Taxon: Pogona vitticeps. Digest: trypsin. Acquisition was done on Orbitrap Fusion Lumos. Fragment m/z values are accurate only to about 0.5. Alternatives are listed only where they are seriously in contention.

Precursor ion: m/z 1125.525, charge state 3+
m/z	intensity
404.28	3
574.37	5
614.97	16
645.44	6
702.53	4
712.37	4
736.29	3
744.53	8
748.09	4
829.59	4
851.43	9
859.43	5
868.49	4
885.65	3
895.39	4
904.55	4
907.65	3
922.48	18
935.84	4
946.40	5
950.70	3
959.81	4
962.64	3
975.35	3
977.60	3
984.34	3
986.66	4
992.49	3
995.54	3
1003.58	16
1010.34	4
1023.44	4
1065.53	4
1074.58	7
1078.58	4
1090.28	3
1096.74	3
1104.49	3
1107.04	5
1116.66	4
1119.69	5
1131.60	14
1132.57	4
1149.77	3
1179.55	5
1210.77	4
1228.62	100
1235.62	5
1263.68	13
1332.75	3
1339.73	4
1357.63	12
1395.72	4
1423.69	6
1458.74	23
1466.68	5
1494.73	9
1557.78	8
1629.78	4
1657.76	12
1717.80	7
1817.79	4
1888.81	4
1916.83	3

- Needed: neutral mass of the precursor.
  By the relation M = (m/z − 1.00728) × 3, M is 3373.553 Da.

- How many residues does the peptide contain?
  It contains 31 residues.

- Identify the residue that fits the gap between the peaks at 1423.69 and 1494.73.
  Observed 71.04, residue mass 71.04, matched to alanine (A).

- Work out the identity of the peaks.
  - 404.28: y3
- 574.37: y5
- 614.97: y13^2
- 645.44: y6
- 712.37: b12^2
- 744.53: y7
- 829.59: b14^2
- 851.43: b7
- 904.55: b8-H2O
- 922.48: b8
- 946.40: y9
- 1003.58: y10
- 1074.58: y11
- 1131.60: y12
- 1228.62: y13
- 1235.62: a11
- 1263.68: b11
- 1339.73: y14-H2O
- 1357.63: y14
- 1395.72: a12
- 1423.69: b12
- 1458.74: y15
- 1466.68: a13
- 1494.73: b13
- 1557.78: y16
- 1629.78: a14
- 1657.76: b14
- 1717.80: y17
- 1817.79: b15
- 1916.83: b16

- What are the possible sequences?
  - YLGRMTEAPLMC(cam)AYC(cam)VTEPGAGSDVAGIQTR - very high, 99%

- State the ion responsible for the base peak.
  mz=1228.62; ion=y13; description=the last 13 residues (PGAGSDVAGIQTR), charge 1+

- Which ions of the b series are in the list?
  b7, b8, b11, b12, b13, b14, b15 and b16.

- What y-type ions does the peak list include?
  y3, y5, y6, y7, y9, y10, y11, y12, y13, y14, y15, y16 and y17.

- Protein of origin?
  Medium-chain specific acyl-CoA dehydrogenase, mitochondrial (ACADM, A0A6J0TTM5), residues 146 to 176.